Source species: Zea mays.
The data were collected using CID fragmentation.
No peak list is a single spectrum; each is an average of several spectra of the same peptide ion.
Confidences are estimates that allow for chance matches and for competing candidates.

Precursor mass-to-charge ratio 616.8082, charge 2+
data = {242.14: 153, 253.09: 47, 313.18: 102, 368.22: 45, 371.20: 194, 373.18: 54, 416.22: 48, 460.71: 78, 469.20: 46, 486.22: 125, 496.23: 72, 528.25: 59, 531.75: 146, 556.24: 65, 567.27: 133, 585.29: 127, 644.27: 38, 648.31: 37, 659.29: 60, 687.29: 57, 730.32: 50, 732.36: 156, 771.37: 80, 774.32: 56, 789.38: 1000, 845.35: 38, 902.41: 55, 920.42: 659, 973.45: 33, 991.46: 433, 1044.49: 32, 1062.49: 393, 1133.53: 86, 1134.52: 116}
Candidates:
* VAAAMGFVDHSK - 0.99
Formula: C54H85N15O16S
Matched intensity: 88%
Peaks accounted for: 242.14 -> b3 | 253.09 -> int. DH | 313.18 -> b4 | 371.20 -> y3 | 460.71 -> y8++ | 469.20 -> y4-NH3 | 486.22 -> y4 | 496.23 -> y9++ | 531.75 -> y10++ | 567.27 -> y11++ | 585.29 -> y5 | 648.31 -> b7 | 732.36 -> y6 | 771.37 -> y7-H2O | 789.38 -> y7 | 902.41 -> y8-H2O | 920.42 -> y8 | 973.45 -> y9-H2O | 991.46 -> y9 | 1044.49 -> y10-H2O | 1062.49 -> y10 | 1133.53 -> y11 | 1134.52 -> y11 M+1